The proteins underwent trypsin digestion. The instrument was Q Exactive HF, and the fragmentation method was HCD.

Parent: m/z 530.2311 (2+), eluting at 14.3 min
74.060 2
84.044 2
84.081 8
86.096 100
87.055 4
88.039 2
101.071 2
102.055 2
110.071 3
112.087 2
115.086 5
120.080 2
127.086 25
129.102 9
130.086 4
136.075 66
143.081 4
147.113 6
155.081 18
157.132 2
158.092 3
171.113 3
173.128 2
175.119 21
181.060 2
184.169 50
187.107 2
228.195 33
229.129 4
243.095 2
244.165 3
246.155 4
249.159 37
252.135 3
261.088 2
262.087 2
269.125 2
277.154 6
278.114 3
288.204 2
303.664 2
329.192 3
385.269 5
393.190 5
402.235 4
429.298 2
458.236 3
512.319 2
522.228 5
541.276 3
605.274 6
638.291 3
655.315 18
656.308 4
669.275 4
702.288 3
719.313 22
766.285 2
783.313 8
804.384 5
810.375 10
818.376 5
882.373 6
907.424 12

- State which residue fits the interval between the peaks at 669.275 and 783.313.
  Gap: 114.038 | Match: asparagine (N) | Residue mass: 114.043

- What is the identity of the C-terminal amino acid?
  The residue is arginine (R).

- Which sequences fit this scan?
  {"IYNM(+15.99)EM(+15.99)AR": 0.99}

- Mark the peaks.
  Imm-E-H2O 84.04 | Imm-L/I 86.10 | Imm-N 87.06 | Imm-E 102.06 | Imm-R-NH3 112.09 | Imm-Y 136.08 | y1-NH3 158.09 | y1 175.12 | y2-NH3 229.13 | y2 246.16 | a2 249.16 | internal NM(+15.99) 262.09 | b2 277.15 | internal YN 278.11 | y3-CH4SO 329.19 | y3 393.19 | y4-CH4SO 458.24 | y4 522.23 | y5-CH4SO 605.27 | y5 669.28 | y6-CH4SO 719.31 | y6-NH3 766.29 | y6 783.31 | y7-CH4SO 882.37

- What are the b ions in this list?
  b2.

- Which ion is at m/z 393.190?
  m/z: 393.190 | Ion: y3 | Description: the last 3 residues (MAR), charge 1+

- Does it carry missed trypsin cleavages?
  The peptide contains none.